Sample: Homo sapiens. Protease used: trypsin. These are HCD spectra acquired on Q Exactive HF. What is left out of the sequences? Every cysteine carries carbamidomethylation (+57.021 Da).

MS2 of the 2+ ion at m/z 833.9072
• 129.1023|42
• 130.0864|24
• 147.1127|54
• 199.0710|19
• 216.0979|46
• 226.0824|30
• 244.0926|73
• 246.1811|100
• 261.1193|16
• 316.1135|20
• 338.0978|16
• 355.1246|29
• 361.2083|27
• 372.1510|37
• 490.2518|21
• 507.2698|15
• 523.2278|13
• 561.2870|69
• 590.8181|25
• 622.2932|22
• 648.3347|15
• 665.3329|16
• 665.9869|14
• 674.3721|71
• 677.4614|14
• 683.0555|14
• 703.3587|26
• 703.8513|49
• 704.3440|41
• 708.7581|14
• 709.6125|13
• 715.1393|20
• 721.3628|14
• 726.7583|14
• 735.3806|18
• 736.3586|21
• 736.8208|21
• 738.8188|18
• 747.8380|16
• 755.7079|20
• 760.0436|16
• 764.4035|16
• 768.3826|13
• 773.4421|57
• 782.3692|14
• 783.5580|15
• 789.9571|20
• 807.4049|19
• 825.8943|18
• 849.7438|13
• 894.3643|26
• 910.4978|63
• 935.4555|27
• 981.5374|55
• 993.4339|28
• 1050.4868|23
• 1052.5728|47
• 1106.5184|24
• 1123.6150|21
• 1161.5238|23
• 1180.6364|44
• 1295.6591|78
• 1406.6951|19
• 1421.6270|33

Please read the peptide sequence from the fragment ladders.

The precursor's neutral mass is 1665.800 Da, given m/z 833.9072 and charge 2+.

Here is the y series, read from the C-terminus and starting from water plus a proton (19.018):
y1 147.1127: +128.0949 = K
y2 246.1811: +99.0684 = V
y3 361.2083: +115.0272 = D
y4 490.2518: +129.0435 = E
y5 561.2870: +71.0352 = A
y6 674.3721: +113.0851 = L/I
y7 773.4421: +99.0700 = V
y8 910.4978: +137.0557 = H
y9 981.5374: +71.0396 = A
y10 1052.5728: +71.0354 = A
y11 1123.6150: +71.0422 = A
y12 1180.6364: +57.0214 = G
y13 1295.6591: +115.0227 = maybe D
What remains between the final y ion and the whole peptide (MH+)? 371.15 = unidentified residues

b series | from N-terminus | start H+ (1.007):
b2 244.0926: +243.0853 = a gap (could be D + Q, or E + N, or G + W, in either order)
b3 372.1510: +128.0584 = Q
b? 894.3643: +522.2133 = unidentified residues
b? 993.4339: +99.0696 = V
b? 1106.5184: +113.0845 = L/I
b? 1421.6270: +315.1086 = a gap (could be E + W, in either order)
Step from the final b ion to the whole peptide (MH+ - H2O): 227.17 = a gap (could be K + V, in either order)

The steps fix (243.0853 Da)Q(115.0227 Da)GAAAHVLAEDVK, where a mass stands for residues that they leave open. Each L may be isoleucine.

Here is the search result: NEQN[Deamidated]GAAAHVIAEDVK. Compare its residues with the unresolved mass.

243.0853 Da is NE, whose residues add up to 243.086.
115.0227 Da is N[Deamidated], whose residues add up to 115.027.
Whole peptide: calculated 1665.796 Da, measured 1665.800.

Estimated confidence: 99%
Fragment matches: y(2) 246.1811 | y(13) 1295.6591 | b(2) 244.0926 | y(6) 674.3721 | y(5) 561.2870 | y(8) 910.4978 | y(7) 773.4421 | y(9) 981.5374 | y(1) 147.1127 | y(14)-NH3²⁺ 703.8513 | y(10) 1052.5728 | a(2) 216.0979 | y(12) 1180.6364 | y(1)-H2O 129.1023 | b(3) 372.1510 | b(14) 1421.6270 | b(2)-H2O 226.0824 | b(3)-NH3 355.1246 | b(10) 993.4339 | y(3) 361.2083 | b(9) 894.3643 | y(14)-H2O²⁺ 703.3587 | y(12)²⁺ 590.8181 | b(11) 1106.5184 | y(1)-NH3 130.0864 | y(4) 490.2518 | y(11) 1123.6150 | internal-AED 316.1135 | y(14)-NH3 1406.6951 | y(13)²⁺ 648.3347